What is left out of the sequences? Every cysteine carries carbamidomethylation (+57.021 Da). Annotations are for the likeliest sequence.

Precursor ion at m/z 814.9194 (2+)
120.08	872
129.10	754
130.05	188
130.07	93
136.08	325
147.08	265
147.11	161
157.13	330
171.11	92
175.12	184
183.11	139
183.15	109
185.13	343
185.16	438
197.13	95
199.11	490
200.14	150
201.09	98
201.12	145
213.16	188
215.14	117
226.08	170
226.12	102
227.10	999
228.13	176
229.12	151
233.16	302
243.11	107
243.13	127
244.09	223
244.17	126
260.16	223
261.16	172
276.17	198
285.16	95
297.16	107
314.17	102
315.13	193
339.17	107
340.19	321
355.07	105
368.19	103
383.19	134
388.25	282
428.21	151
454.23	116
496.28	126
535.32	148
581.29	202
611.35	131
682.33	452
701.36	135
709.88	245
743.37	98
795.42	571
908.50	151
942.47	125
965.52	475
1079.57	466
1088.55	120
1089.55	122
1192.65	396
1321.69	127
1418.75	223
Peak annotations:
mz,ion
120.08,imm F
130.05,y1-NH3
147.08,y1
157.13,a2
185.13,b2
243.13,y2-NH3
260.16,y2
314.17,b3
315.13,AEN internal
388.25,y3
428.21,b4
535.32,y4
1088.55,y9
1089.55,y9 isotope
Interpretation: LAENLSGFDFFKLQ (confident)
PTMs: none
Elemental formula: C77H113N17O22
Calculated monoisotopic mass: 1627.8246 Da
Matched intensity: 23%
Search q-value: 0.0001
Protein: Extracellular protein (VSAL_II0252, B6EQM9)
Location: 421-434
Protein's organism: Aliivibrio salmonicida
Neutral mass: 1627.824 Da
Residues the ladder does not order: L1-A2, S6-F10

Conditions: Sample: Aliivibrio salmonicida LFI1238. Conditions of this sample: strain: LFI1238; medium: minimal medium with 1% beta-chitin as sole carbon source; time: mid-exponential phase. Digested with trypsin. Acquisition details: instrument Q Exactive, fragmentation HCD.